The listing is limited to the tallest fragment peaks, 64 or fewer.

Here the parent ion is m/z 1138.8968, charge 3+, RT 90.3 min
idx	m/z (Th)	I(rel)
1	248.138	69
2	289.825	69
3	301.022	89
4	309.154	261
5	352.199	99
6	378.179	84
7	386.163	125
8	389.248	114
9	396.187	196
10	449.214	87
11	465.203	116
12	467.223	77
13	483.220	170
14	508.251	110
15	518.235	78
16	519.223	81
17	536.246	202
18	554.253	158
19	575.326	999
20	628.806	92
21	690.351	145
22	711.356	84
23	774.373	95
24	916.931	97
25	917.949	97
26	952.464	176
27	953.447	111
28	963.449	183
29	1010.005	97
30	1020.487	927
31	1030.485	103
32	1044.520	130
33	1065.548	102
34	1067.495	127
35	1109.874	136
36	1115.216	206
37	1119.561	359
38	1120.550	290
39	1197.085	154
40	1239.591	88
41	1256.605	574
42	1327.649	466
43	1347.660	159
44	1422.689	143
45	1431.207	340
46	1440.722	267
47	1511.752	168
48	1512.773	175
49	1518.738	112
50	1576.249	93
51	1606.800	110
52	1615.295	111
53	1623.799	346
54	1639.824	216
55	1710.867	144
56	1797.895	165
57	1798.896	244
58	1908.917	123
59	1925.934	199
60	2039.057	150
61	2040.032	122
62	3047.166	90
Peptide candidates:
#1 APPNSSPASTLDTHLQSAQALAHVGSWDWTIR - 99%
Modifications: none; Calculated monoisotopic mass: 3413.6753 Da; Error: -2.0 ppm; Explained intensity: 74%; Backbone bonds with an ion: 20 of 31; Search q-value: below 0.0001; Source protein: histidine kinase (NITMOv2_0173, A0A0K2G6N9); Taxon: Nitrospira moscoviensis; Precursor neutral mass: 3413.669 Da; Order taken from the database: P3-S5, P7-T13, S26-W27, T30-R32
Marked peaks:
  389.25 y3 +TIR
  575.33 y4 +W
  690.35 y5 +D
  963.45 y7 +SW
  1020.49 y8 +G
  1119.56 y9 +V
  1256.61 y10 +H
  628.81 y10^2
  1327.65 y11 +A
  1440.72 y12 +L
  1511.75 y13 +A
  1639.82 y14 +Q
  1710.87 y15 +A
  1797.90 y16 +S
  1925.93 y17 +Q
  2039.06 y18 +L
  1431.21 y26^2
  1623.80 y30^2
  1115.22 y31^3 +P
  467.22 b5
  554.25 b6 +S
  1239.59 b13
  952.46 b19^2
  1044.52 b21^2 +AL
  1908.92 y17-NH3
  1422.69 y26-NH3^2
  1615.30 y30-NH3^2
  248.14 b3-H2O
  449.21 b5-H2O
  536.25 b6-H2O
  309.15 internal PPN
  352.20 internal THL
  386.16 internal PNSS
  396.19 internal PPNS
  483.22 internal PPNSS
  1798.90 y16 M+1

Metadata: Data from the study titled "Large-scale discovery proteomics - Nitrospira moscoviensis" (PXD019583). This one is from Nitrospira moscoviensis. The sample: run type: fraction series; strain: M-1; genome: NZ_CP011801.1; material: cells; medium: NOB mineral salts medium with nitrite; setting: membrane bioreactor, steady state; extract: soluble protein fraction, high pH reversed-phase fractionated; fraction: high pH fraction 8. The digestion used trypsin. Instrument of acquisition: Q Exactive.